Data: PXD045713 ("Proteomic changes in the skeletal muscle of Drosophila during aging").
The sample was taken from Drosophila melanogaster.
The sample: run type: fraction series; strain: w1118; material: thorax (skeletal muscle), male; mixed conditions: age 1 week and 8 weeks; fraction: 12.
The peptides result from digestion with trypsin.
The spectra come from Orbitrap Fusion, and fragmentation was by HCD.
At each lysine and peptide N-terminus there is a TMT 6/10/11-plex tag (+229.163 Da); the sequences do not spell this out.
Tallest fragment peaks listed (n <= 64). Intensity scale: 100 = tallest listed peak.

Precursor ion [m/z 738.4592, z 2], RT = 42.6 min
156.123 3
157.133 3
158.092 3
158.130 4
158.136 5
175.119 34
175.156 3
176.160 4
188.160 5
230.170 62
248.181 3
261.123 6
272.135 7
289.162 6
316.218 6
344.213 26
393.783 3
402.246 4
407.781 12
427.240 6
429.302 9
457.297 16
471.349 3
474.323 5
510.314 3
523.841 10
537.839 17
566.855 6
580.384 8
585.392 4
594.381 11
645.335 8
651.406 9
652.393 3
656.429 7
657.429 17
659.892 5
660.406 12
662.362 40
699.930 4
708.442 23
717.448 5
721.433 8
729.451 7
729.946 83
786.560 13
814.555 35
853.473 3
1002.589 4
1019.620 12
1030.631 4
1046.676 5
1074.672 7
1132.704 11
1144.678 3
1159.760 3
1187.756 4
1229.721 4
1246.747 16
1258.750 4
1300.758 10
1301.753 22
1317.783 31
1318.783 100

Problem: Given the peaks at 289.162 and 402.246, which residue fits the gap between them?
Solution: Between the peaks lies a gap of 113.084, matching leucine or isoleucine (L/I), for which the residue mass is 113.084.

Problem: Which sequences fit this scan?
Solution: NLKPYINR
Est. probability: 99%

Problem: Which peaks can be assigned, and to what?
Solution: 158.092 [y1-NH3]; 175.119 [y1]; 230.170 [intact tag]; 261.123 [PY internal]; 272.135 [y2-NH3]; 289.162 [y2]; 316.218 [a1]; 344.213 [b1]; 402.246 [y3]; 429.302 [a2]; 457.297 [b2]; 471.349 [LK internal]; 510.314 [y6^2+]; 537.839 [b5^2+]; 566.855 [y7^2+]; 594.381 [b6^2+]; 645.335 [y5-NH3]; 651.406 [b7^2+]; 662.362 [y5]; 729.451 [p-H2O^2+]; 729.946 [p-NH3^2+]; 786.560 [a3]; 814.555 [b3]; 1002.589 [y6-NH3]; 1019.620 [y6]; 1046.676 [a5]; 1074.672 [b5]; 1132.704 [y7]; 1159.760 [a6]; 1187.756 [b6]